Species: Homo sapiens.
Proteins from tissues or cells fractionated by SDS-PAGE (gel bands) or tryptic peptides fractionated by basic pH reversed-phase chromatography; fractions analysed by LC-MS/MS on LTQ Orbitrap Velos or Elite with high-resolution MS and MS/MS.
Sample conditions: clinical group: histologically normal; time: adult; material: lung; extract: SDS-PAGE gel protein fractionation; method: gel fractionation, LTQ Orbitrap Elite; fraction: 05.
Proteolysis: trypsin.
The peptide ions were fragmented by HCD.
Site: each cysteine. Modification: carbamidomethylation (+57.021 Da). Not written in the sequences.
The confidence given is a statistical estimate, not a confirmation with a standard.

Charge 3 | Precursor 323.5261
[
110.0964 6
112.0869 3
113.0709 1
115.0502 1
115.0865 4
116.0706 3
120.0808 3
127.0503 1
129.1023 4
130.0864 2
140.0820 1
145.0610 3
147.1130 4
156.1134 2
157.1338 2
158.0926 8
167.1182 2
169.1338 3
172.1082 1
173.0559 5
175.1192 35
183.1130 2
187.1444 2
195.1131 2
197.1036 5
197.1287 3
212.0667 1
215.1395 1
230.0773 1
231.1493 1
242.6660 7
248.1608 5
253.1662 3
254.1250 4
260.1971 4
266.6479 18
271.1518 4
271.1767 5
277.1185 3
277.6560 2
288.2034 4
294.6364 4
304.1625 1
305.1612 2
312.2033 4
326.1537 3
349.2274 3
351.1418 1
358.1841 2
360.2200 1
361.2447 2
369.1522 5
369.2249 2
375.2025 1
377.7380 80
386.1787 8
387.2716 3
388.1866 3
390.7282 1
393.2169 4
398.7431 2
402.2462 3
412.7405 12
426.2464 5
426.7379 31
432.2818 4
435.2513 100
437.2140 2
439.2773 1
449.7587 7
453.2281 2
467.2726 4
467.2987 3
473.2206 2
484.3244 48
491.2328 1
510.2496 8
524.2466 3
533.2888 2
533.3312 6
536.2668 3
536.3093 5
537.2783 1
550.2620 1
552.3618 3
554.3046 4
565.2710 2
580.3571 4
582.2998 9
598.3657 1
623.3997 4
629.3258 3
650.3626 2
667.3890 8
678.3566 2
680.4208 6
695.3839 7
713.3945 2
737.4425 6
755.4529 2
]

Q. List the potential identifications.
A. {"VN(+0.98)GGRPVLR": "almost certain"}

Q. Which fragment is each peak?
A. {"112.0869": "immonium R-17", "115.0502": "internal-GG", "145.0610": "internal-N(+0.98)G-28", "158.0926": "y1-17", "169.1338": "internal-PV-28", "173.0559": "internal-N(+0.98)G", "175.1192": "y1", "197.1287": "internal-PV", "230.0773": "internal-N(+0.98)GG", "242.6660": "y4(2+)", "271.1518": "internal-GGR", "271.1767": "y2-17", "288.2034": "y2", "312.2033": "y5-17(2+)", "349.2274": "y6(2+)", "369.2249": "y7-17(2+)", "377.7380": "y7(2+)", "386.1787": "internal-N(+0.98)GGR", "387.2716": "y3", "426.7379": "y8-17(2+)", "435.2513": "y8(2+)", "467.2987": "y4-17", "484.3244": "y4", "554.3046": "a6", "565.2710": "b6-17", "582.2998": "b6", "623.3997": "y5-17", "680.4208": "y6-17", "737.4425": "y7-17"}

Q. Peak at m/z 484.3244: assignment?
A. The ion observed at m/z 484.3244 is y4. It represents the last 4 residues (PVLR), charge 1+.